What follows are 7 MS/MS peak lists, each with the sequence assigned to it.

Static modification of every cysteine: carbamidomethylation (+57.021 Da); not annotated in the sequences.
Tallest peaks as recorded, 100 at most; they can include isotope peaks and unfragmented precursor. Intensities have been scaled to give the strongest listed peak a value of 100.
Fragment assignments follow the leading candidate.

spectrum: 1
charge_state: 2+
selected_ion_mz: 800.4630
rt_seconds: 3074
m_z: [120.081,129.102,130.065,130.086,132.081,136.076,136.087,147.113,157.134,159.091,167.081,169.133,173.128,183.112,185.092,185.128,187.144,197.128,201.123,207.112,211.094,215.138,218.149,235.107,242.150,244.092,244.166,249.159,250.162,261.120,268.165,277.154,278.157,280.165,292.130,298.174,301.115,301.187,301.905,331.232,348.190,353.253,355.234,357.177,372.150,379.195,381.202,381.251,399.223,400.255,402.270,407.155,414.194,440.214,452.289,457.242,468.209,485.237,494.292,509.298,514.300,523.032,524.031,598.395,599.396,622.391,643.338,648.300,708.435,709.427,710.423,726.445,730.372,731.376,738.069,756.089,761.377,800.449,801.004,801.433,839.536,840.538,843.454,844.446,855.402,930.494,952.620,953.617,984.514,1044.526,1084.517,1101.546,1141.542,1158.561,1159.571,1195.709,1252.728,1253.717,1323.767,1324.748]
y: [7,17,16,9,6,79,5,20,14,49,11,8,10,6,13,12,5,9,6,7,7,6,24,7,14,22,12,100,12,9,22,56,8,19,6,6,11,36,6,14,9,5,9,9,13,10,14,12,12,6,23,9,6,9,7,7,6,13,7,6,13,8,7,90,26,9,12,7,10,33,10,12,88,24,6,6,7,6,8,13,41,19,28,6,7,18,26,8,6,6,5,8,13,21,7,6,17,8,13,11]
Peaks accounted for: {"129.102": "y1-H2O", "130.086": "y1-NH3", "136.076": "immonium Y", "147.113": "y1", "157.134": "int(AL-CO)", "169.133": "int(PV-CO)", "185.128": "int(AL)", "197.128": "int(PV)", "201.123": "y2-NH3", "207.112": "int(YA-CO)", "218.149": "y2", "235.107": "int(YA)", "242.150": "int(QL)", "244.092": "int(DQ)", "249.159": "a2", "250.162": "a2 isotope", "268.165": "int(PVA)", "277.154": "b2", "278.157": "b2 isotope", "292.130": "int(YAG)", "301.115": "int(GDQ)", "331.232": "y3", "348.190": "b3", "355.234": "int(QLL)", "357.177": "int(DQL)", "372.150": "int(AGDQ)", "381.251": "int(PVAL)", "402.270": "y4", "407.155": "int(YAGD)", "452.289": "int(LLQP)", "598.395": "y6", "599.396": "y6 isotope", "648.300": "b6", "709.427": "y7-NH3", "710.423": "y7-NH3 isotope", "726.445": "y7", "761.377": "b7", "839.536": "y8", "840.538": "y8 isotope", "952.620": "y9", "953.617": "y9 isotope", "984.514": "b9-H2O", "1195.709": "y11", "1252.728": "y12", "1323.767": "y13"}
Shortlist: {"LYAGDQLLQPVALAK": 0.99}

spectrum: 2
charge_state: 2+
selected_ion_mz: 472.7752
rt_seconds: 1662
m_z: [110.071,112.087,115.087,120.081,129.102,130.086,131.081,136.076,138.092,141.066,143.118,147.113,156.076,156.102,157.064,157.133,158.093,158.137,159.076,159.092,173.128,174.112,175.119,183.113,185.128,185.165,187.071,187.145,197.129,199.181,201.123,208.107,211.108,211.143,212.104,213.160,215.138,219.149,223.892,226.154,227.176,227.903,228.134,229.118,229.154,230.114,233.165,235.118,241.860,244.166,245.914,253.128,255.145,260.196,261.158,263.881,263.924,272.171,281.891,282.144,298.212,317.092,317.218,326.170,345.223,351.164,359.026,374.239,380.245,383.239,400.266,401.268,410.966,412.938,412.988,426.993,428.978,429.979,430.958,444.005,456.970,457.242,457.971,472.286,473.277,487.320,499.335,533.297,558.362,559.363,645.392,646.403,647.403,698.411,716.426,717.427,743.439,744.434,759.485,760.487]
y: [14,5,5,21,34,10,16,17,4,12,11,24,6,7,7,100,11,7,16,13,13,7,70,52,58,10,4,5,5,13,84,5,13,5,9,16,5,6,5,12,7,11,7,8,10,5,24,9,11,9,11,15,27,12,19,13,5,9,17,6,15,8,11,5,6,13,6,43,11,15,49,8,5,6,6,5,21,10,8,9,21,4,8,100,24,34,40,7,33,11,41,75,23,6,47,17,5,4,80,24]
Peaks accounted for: {"129.102": "y1-H2O", "130.086": "y1-NH3", "147.113": "y1", "201.123": "a2", "211.108": "b2-H2O", "212.104": "int(ASA-H2O)", "228.134": "int(LGG)", "229.118": "b2", "230.114": "int(ASA)", "244.166": "y5²⁺", "260.196": "y2", "282.144": "b3-H2O", "317.218": "y3", "374.239": "y4", "487.320": "y5", "558.362": "y6", "559.363": "y6 isotope", "645.392": "y7", "698.411": "y8-H2O", "716.426": "y8", "717.427": "y8 isotope"}
Shortlist: {"EVASALGGLK": 0.99}

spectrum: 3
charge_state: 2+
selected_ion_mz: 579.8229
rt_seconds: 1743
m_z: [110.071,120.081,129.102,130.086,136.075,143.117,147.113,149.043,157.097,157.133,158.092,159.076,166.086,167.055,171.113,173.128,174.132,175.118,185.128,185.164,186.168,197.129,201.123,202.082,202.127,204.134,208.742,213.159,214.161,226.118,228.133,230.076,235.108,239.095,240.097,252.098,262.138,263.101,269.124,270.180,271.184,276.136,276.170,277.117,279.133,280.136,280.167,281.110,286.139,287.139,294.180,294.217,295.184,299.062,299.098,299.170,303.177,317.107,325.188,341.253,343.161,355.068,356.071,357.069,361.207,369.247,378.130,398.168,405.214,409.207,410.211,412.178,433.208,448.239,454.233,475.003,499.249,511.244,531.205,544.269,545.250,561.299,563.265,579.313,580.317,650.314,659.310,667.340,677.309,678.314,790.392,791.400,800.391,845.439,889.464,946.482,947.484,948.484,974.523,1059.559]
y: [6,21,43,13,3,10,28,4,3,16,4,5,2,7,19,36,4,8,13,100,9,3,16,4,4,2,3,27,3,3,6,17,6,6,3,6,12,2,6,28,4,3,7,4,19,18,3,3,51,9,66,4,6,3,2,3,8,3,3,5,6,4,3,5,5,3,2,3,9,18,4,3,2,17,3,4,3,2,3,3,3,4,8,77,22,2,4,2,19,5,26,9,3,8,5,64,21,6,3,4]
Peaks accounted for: {"129.102": "y1-H2O", "130.086": "y1-NH3", "147.113": "y1", "185.164": "a2", "186.168": "a2 isotope", "213.159": "b2", "214.161": "b2 isotope", "262.138": "y2", "270.180": "b3", "271.184": "b3 isotope", "299.098": "int(NDS-H2O)", "317.107": "int(NDS)", "341.253": "a4", "343.161": "int(IND)", "361.207": "y3", "369.247": "b4", "448.239": "y4", "545.250": "y5-H2O", "563.265": "y5", "677.309": "y6", "678.314": "y6 isotope", "790.392": "y7", "791.400": "y7 isotope", "889.464": "y8", "946.482": "y9", "947.484": "y9 isotope", "948.484": "y9 2nd isotope", "1059.559": "y10"}
Shortlist: {"VIGVINDSVDK": 0.99}

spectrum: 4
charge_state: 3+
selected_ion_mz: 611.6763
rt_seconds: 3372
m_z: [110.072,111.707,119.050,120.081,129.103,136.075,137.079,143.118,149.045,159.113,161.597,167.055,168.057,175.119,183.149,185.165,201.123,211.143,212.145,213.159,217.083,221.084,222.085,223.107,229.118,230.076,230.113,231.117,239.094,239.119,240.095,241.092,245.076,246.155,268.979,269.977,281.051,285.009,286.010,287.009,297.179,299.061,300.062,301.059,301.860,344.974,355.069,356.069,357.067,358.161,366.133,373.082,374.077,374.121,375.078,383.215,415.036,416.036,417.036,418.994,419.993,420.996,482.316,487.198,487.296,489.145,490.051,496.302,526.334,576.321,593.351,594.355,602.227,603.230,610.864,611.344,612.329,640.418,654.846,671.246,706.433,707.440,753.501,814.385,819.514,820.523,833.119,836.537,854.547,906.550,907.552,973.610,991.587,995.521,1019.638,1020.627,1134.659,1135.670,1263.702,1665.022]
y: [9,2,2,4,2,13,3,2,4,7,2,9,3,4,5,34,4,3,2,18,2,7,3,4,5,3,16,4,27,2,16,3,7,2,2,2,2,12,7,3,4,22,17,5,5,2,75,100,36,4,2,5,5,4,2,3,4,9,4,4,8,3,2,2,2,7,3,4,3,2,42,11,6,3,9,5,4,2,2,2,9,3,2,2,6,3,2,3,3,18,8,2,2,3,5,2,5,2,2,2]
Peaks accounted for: {"110.072": "immonium H", "175.119": "y1", "185.165": "a2", "213.159": "b2", "246.155": "y2", "297.179": "y5²⁺", "358.161": "int(IDE)", "374.121": "int(DEE)", "383.215": "y3", "489.145": "int(DEED)", "496.302": "y4", "576.321": "y5-NH3", "593.351": "y5", "594.355": "y5 isotope", "706.433": "y6", "707.440": "y6 isotope", "814.385": "b7", "819.514": "y7", "820.523": "y7 isotope", "906.550": "y8", "907.552": "y8 isotope", "1019.638": "y9", "1134.659": "y10", "1135.670": "y10 isotope", "1263.702": "y11"}
Shortlist: {"IVIDEEDISLLPLHAR": 0.99}

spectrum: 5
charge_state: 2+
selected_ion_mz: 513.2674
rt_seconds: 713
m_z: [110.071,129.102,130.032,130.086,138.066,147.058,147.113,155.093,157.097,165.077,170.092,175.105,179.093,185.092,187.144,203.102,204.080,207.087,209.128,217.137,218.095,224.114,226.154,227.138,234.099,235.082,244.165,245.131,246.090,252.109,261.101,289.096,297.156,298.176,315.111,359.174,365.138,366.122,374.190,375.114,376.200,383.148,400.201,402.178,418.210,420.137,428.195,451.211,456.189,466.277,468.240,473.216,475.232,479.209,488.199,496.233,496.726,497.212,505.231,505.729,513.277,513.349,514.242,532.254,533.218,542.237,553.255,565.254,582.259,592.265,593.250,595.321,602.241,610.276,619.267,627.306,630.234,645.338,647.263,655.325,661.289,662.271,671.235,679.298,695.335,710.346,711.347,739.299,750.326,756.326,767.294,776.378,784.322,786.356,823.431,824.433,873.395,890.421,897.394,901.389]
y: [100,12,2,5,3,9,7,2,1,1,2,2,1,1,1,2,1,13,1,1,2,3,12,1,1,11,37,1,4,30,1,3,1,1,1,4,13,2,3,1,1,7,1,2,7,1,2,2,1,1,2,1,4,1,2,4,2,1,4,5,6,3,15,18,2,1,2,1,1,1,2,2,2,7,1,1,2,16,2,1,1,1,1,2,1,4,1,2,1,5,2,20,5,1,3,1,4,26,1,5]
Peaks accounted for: {"129.102": "y1-H2O", "130.086": "y1-NH3", "147.113": "y1", "175.105": "a2", "185.092": "b2-H2O", "203.102": "b2", "298.176": "b3-H2O", "466.277": "y3", "595.321": "y4", "710.346": "y5", "711.347": "y5 isotope", "823.431": "y6", "824.433": "y6 isotope"}
Shortlist: {"TTLDEYRK": 0.90}

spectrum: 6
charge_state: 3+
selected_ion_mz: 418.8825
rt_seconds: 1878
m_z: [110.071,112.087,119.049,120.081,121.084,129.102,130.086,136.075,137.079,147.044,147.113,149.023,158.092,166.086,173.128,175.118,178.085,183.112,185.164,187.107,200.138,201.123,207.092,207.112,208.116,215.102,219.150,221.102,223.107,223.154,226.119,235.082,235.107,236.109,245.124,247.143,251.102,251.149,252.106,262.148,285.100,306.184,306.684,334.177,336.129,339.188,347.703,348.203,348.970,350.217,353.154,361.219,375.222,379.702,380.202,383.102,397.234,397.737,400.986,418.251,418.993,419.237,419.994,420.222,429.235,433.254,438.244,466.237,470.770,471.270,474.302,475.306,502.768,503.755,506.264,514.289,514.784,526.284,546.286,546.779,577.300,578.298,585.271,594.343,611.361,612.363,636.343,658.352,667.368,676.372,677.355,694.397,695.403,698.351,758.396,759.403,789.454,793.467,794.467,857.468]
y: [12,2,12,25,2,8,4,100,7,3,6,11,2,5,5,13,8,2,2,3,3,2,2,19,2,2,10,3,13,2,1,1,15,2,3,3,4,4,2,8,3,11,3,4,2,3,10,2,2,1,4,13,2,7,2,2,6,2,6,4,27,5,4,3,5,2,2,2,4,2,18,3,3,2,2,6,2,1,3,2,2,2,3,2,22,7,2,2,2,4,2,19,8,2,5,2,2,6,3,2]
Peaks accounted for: {"110.071": "immonium H", "112.087": "immonium R-NH3", "120.081": "immonium F", "121.084": "immonium F isotope", "136.075": "immonium Y", "137.079": "immonium Y isotope", "158.092": "y1-NH3", "175.118": "y1", "187.107": "int(VS)", "207.112": "int(SF-CO)", "208.116": "int(SF-CO) isotope", "219.150": "int(FV-CO)", "223.107": "a2", "223.154": "int(HL-CO)", "235.107": "int(SF)", "236.109": "int(SF) isotope", "245.124": "y2-NH3", "247.143": "int(FV)", "251.102": "b2", "251.149": "int(HL)", "252.106": "b2 isotope", "262.148": "y2", "285.100": "int(M[+15.9949]H)", "306.184": "y5²⁺", "306.684": "y5²⁺ isotope", "334.177": "int(SFV)", "347.703": "y6-CH4SO²⁺", "348.203": "y6-CH4SO²⁺ isotope", "350.217": "int(HLV)", "361.219": "y3", "379.702": "y6²⁺", "380.202": "y6²⁺ isotope", "397.234": "y7-CH4SO²⁺", "397.737": "y7-CH4SO²⁺ isotope", "429.235": "y7²⁺", "470.770": "y8-CH4SO²⁺", "471.270": "y8-CH4SO²⁺ isotope", "474.302": "y4", "475.306": "y4 isotope", "502.768": "y8²⁺", "514.289": "y9-CH4SO²⁺", "546.286": "y9²⁺", "611.361": "y5", "612.363": "y5 isotope", "694.397": "y6-CH4SO", "695.403": "y6-CH4SO isotope", "758.396": "y6", "759.403": "y6 isotope", "793.467": "y7-CH4SO", "794.467": "y7-CH4SO isotope", "857.468": "y7"}
Shortlist: {"YSFVM[+15.9949]HLVSR": 0.99}

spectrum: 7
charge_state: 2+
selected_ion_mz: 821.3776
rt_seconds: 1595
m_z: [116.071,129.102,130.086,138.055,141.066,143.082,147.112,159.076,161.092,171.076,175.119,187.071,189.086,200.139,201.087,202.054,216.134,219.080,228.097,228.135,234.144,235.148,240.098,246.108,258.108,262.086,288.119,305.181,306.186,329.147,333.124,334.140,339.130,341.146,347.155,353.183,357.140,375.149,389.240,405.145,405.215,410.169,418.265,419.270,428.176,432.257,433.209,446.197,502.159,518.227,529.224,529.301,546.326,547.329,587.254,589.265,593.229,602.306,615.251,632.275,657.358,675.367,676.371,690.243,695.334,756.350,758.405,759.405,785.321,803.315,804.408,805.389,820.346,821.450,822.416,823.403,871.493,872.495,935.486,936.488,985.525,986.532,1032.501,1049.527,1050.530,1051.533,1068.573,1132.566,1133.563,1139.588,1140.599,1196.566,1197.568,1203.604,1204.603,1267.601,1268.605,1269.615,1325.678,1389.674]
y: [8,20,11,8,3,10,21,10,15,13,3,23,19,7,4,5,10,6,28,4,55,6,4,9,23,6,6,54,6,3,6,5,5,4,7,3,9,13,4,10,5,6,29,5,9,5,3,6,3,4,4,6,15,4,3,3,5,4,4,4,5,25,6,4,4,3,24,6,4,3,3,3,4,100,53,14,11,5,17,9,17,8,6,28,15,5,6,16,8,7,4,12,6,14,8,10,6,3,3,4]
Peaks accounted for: {"129.102": "y1-H2O", "130.086": "y1-NH3", "141.066": "int(TG-H2O)", "147.112": "y1", "159.076": "int(TG)", "161.092": "a2", "171.076": "b2-H2O", "187.071": "int(GE)", "189.086": "b2", "200.139": "int(NL-CO)", "201.087": "int(EA)", "216.134": "y2-H2O", "219.080": "int(AM[+15.9949])", "228.097": "b3-H2O", "228.135": "int(NL)", "234.144": "y2", "235.148": "y2 isotope", "240.098": "int(EQ-H2O)", "246.108": "b3", "258.108": "int(EQ)", "262.086": "int(M[+15.9949]N)", "288.119": "int(TGE)", "305.181": "y3", "306.186": "y3 isotope", "333.124": "int(AM[+15.9949]N)", "347.155": "a4", "357.140": "b4-H2O", "375.149": "b4", "405.145": "int(M[+15.9949]EQ)", "418.265": "y4", "419.270": "y4 isotope", "428.176": "b5-H2O", "518.227": "int(LM[+15.9949]EQ)", "529.224": "b6-CH4SO", "529.301": "y5-NH3", "546.326": "y5", "547.329": "y5 isotope", "593.229": "b6", "657.358": "y6-H2O", "675.367": "y6", "676.371": "y6 isotope", "690.243": "b7-NH3", "756.350": "b8-CH4SO", "758.405": "y7-CH4SO", "759.405": "y7-CH4SO isotope", "803.315": "b8-NH3", "935.486": "y8", "936.488": "y8 isotope", "985.525": "y9-CH4SO", "986.532": "y9-CH4SO isotope", "1032.501": "y9-NH3", "1049.527": "y9", "1050.530": "y9 isotope", "1051.533": "y9 2nd isotope", "1132.566": "y10-CH4SO", "1133.563": "y10-CH4SO isotope", "1196.566": "y10", "1197.568": "y10 isotope", "1203.604": "y11-CH4SO", "1204.603": "y11-CH4SO isotope", "1267.601": "y11", "1268.605": "y11 isotope", "1269.615": "y11 2nd isotope", "1389.674": "y13-CH4SO"}
Shortlist: {"STGEAM[+15.9949]NLM[+15.9949]EQLASK": 0.99}

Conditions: Protease for the digest: trypsin. Acquisition details: instrument Q Exactive, fragmentation HCD.